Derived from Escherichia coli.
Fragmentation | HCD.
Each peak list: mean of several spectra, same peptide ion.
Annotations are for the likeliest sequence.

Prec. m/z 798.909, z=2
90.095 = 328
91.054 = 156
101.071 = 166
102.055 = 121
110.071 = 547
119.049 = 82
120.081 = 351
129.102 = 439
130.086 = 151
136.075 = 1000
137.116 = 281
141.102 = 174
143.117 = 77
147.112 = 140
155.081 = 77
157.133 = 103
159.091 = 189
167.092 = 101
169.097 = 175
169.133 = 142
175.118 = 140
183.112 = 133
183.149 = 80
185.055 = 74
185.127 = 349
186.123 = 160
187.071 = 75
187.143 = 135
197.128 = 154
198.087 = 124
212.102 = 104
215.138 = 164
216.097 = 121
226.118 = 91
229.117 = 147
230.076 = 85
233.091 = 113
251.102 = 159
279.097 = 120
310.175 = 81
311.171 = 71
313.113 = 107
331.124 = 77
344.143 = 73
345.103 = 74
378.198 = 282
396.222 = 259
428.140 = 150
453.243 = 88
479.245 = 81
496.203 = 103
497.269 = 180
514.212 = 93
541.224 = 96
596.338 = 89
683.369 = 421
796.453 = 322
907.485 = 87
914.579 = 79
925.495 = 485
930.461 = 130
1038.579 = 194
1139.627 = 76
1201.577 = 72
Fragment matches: y1 +R(+10) 185.127, y3 +PN 396.222, y4 +T 497.269, y5 +V 596.338, y6 +S 683.369, y7 +I 796.453, y8 +E 925.495, y9 +I 1038.579, y10 +T 1139.627, b2 +LD 229.117, b3 +D 344.143, y8-H2O 907.485, b5-H2O 541.224, int DNT-H2O 313.113, int DNT 331.124, int DDN 345.103, E immonium 102.055
Sequences that fit: {"LDDNTIEISVTPNR(+10)": "confident"}
Modified residues: a heavy SILAC label on R14
Molecular formula: C60[13C]6H111N15[15N]4O26
Calculated monoisotopic mass: 1595.8030 Da
Explained intensity: 28%
Cleavages seen: 11 of 13
Protein's organism: Escherichia coli